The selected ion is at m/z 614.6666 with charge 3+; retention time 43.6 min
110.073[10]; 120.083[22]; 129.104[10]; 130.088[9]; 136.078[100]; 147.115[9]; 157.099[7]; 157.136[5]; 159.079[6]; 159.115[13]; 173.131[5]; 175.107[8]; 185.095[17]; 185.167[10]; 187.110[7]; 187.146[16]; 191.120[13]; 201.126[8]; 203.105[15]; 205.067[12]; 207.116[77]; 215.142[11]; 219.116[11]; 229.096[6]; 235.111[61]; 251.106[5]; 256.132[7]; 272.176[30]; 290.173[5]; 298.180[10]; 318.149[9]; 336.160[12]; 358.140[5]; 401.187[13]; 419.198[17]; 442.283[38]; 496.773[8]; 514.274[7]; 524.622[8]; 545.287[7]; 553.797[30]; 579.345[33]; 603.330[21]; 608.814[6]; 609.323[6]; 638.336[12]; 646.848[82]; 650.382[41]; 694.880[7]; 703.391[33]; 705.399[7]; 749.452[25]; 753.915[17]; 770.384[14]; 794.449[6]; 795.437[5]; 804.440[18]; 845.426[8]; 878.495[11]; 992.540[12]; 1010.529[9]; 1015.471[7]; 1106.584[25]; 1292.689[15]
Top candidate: YATTISVNNEVAHGLPR (very likely)
Calculated mass: 1840.9432 Da; Error: +18.9 ppm; Backbone bonds with an ion: 13 of 16; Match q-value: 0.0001; Precursor neutral mass: 1840.978 Da
Explained peaks:
m/z 272.176: y2
m/z 442.283: y4
m/z 579.345: y5
m/z 290.173: y5(2+)
m/z 650.382: y6
m/z 749.452: y7
m/z 878.495: y8
m/z 992.540: y9
m/z 496.773: y9(2+)
m/z 1106.584: y10
m/z 553.797: y10(2+)
m/z 603.330: y11(2+)
m/z 1292.689: y12
m/z 646.848: y12(2+)
m/z 703.391: y13(2+)
m/z 753.915: y14(2+)
m/z 804.440: y15(2+)
m/z 235.111: b2
m/z 336.160: b3
m/z 545.287: y10-NH3(2+)
m/z 638.336: y12-NH3(2+)
m/z 694.880: y13-NH3(2+)
m/z 795.437: y15-H2O(2+)
m/z 318.149: b3-H2O
m/z 419.198: b4-H2O
m/z 207.116: a2
m/z 159.115: internal SV-CO
m/z 173.131: internal IS-CO
m/z 185.095: internal TT-H2O
m/z 187.110: internal SV
m/z 187.146: internal TI-CO
m/z 201.126: internal IS
m/z 203.105: internal TT
m/z 215.142: internal TI
m/z 229.096: internal NN
m/z 358.140: internal NNE
m/z 110.073: imm H
m/z 136.078: imm Y

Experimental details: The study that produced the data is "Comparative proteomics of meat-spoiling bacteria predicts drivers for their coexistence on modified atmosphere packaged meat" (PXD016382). Conditions of this sample: material: bacterial cells; medium: meat simulation medium; time: exponential growth phase. Digestion of the proteins employed trypsin. Instrument used: Q Exactive HF-X. Fragmentation used: HCD.